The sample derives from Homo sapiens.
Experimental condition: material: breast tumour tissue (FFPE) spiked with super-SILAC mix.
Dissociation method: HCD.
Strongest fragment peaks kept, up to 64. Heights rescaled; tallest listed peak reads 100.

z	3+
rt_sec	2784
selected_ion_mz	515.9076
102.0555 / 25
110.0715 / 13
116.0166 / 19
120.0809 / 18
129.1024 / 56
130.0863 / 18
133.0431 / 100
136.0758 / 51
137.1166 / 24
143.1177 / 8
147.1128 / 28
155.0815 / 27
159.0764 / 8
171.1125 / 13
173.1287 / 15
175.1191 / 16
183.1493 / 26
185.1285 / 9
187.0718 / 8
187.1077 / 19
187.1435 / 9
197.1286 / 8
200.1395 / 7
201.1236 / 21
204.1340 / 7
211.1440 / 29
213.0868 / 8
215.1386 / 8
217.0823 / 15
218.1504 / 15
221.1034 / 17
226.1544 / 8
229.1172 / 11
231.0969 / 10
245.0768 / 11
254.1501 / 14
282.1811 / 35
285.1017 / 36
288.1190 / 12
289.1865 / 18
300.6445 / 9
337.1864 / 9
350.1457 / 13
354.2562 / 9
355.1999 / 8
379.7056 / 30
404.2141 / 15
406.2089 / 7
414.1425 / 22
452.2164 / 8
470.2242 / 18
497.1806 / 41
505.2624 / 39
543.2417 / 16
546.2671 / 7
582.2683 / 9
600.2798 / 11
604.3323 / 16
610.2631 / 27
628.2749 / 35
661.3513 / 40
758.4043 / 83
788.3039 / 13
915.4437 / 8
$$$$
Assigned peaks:
mz,ion
147.1128,y1
218.1504,y2
289.1865,y3
404.2141,y4
505.2624,y5
604.3323,y6
661.3513,y7
758.4043,y8
379.7056,y8^2+
285.1017,b2
414.1425,b3
628.2749,b5
788.3039,b6
129.1024,y1-H2O
130.0863,y1-NH3
200.1395,y2-H2O
201.1236,y2-NH3
221.1034,b2-CH4SO
350.1457,b3-CH4SO
497.1806,b4-H2O
610.2631,b5-H2O
600.2798,a5
254.1501,int. PGV
288.1190,int. TDA
355.1999,int. PGVT
470.2242,int. PGVTD
102.0555,imm. E
110.0715,imm. H
133.0431,imm. C(cam)
Hits:
#1 M(ox)HETLC(cam)PGVTDAAK | 99%
Calculated mass: 1544.6963 Da
Mass error: +3.0 ppm
Intensity explained: 61%
Backbone bonds with an ion: 11 of 13
Source protein: Collagen alpha-3(VI) chain (COL6A3, P12111)
Protein positions: 1820-1833
Organism: Homo sapiens
Precursor neutral mass: 1544.701 Da
Order taken from the database: M1-H2, T4-L5